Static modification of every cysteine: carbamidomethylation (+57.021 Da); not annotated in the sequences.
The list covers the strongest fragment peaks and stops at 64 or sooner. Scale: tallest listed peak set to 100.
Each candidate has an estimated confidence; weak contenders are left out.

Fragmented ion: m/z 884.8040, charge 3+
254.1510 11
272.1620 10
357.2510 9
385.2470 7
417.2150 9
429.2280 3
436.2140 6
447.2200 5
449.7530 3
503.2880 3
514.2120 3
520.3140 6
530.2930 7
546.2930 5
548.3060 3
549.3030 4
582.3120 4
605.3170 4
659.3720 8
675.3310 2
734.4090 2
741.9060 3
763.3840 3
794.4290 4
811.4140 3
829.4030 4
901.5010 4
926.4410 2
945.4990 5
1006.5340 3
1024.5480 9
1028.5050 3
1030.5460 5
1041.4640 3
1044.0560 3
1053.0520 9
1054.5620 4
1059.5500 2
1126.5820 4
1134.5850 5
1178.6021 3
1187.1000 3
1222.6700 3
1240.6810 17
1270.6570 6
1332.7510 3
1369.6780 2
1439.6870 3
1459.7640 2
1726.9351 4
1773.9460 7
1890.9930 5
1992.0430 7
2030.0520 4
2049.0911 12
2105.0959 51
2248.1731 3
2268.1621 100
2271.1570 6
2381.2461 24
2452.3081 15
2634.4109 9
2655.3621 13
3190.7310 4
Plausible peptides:
#1 GTILYLQKDEYRPDKALSEGDLK (prob. 60%)
Observed mass: 2651.390 Da
Ion assignments:
254.1510 11 b3-H2O
272.1620 10 b3
357.2510 9 a4
385.2470 7 b4
417.2150 9 ?
429.2280 3 ?
436.2140 6 ?
447.2200 5 ?
449.7530 3 ?
503.2880 3 ?
514.2120 3 ?
520.3140 6 a5
530.2930 7 ?
546.2930 5 ?
548.3060 3 b5
549.3030 4 ?
582.3120 4 ?
605.3170 4 ?
659.3720 8 ?
675.3310 2 ?
734.4090 2 ?
741.9060 3 ?
763.3840 3 ?
794.4290 4 ?
811.4140 3 ?
829.4030 4 ?
901.5010 4 ?
926.4410 2 ?
945.4990 5 ?
1006.5340 3 ?
1024.5480 9 ?
1028.5050 3 ?
1030.5460 5 ?
1041.4640 3 ?
1044.0560 3 y18-H2O^2
1053.0520 9 y18^2
1054.5620 4 ?
1059.5500 2 ?
1126.5820 4 ?
1134.5850 5 y19^2
1178.6021 3 ?
1187.1000 3 ?
1222.6700 3 ?
1240.6810 17 ?
1270.6570 6 ?
1332.7510 3 ?
1369.6780 2 ?
1439.6870 3 ?
1459.7640 2 ?
1726.9351 4 ?
1773.9460 7 ?
1890.9930 5 ?
1992.0430 7 ?
2030.0520 4 ?
2049.0911 12 ?
2105.0959 51 y18
2248.1731 3 ?
2268.1621 100 y19
2271.1570 6 ?
2381.2461 24 y20
2452.3081 15 ?
2634.4109 9 ?
2655.3621 13 ?
3190.7310 4 ?

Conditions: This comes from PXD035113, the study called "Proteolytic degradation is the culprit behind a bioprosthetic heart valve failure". This sample is of Homo sapiens origin. The peptides result from digestion with trypsin. The instrument in this experiment was maXis.